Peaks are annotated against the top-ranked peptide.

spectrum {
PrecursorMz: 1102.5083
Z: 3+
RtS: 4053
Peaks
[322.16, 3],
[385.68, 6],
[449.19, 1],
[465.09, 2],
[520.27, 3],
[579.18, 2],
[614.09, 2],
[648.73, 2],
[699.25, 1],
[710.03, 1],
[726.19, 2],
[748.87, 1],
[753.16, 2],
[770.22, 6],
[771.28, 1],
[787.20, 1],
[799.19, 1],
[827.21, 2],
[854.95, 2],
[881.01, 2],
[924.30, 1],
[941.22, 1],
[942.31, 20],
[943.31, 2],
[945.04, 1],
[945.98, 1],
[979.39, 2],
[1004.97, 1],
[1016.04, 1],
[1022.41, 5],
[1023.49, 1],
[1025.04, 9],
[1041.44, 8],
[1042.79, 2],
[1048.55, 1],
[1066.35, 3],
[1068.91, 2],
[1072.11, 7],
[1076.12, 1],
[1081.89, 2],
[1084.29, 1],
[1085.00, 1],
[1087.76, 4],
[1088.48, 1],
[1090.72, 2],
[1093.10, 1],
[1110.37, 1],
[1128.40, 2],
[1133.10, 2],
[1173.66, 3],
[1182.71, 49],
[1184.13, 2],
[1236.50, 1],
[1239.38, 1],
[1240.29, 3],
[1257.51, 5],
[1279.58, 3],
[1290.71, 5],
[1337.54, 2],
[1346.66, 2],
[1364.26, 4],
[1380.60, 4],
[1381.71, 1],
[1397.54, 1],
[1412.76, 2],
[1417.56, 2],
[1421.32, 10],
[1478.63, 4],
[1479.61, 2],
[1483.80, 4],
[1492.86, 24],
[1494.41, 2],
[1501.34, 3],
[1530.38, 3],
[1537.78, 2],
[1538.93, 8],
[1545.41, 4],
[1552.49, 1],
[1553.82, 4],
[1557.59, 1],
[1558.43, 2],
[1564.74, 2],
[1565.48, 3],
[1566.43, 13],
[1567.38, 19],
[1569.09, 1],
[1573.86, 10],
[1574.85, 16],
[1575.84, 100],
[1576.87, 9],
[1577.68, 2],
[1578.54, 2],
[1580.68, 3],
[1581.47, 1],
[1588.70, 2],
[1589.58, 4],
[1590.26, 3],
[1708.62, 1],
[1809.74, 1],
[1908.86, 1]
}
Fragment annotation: 322.16 = y2, 385.68 = y5 2+, 520.27 = y8 2+, 579.18 = b2, 614.09 = y4, 770.22 = y5, 771.28 = y5 iso1, 942.31 = y7 or b5, 1022.41 = y8-NH3, 1023.49 = y8-NH3 iso1, 1025.04 = y17 2+ or b15-H2O 2+, 1041.44 = b6, 1128.40 = b7, 1133.10 = y19 2+, 1182.71 = y20 2+ or b18 2+, 1257.51 = b8, 1279.58 = y11-NH3, 1290.71 = y22 2+, 1364.26 = y23 2+, 1380.60 = y12-NH3, 1381.71 = y12-NH3 iso1, 1397.54 = y12, 1421.32 = y24 2+, 1478.63 = y13-H2O, 1479.61 = y13-H2O iso1, 1492.86 = b23 2+, 1545.41 = b10, 1566.43 = b24 2+, 1580.68 = y14-NH3
Peptide call: [TMTpro]-C[Carbamidomethyl]NFTDVSEC[Carbamidomethyl]QYTVTGLSPGDRYEFR - 0.99
Calculated monoisotopic mass: 3304.5090 Da
Mass error: -1.8 ppm
Intensity explained: 41%
Bonds covered: 13 of 24
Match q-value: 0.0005
Protein: Titin (TTN, Q8WZ42)
Position in protein: 28830-28854
Protein's organism: Homo sapiens
Order not shown by the fragments: T4-V6, C9-Q10, Y11-V13, T14-S17, P18-D20, Y22-E23

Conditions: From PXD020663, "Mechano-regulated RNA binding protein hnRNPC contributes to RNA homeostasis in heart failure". Species of origin: Homo sapiens. The study asks how extracellular matrix remodelling in heart failure changes the RNA-binding protein hnRNPC, its localisation to the sarcomeric Z-disk, and alternative splicing. The proteomics part uses hnRNPC immunoprecipitation and TMT-labelled quantitative proteomics. The protein sample was treated with trypsin for digestion. Fragmentation: CID; instrument: Orbitrap Fusion Lumos. The fragment scans are low resolution (about ±0.5 m/z).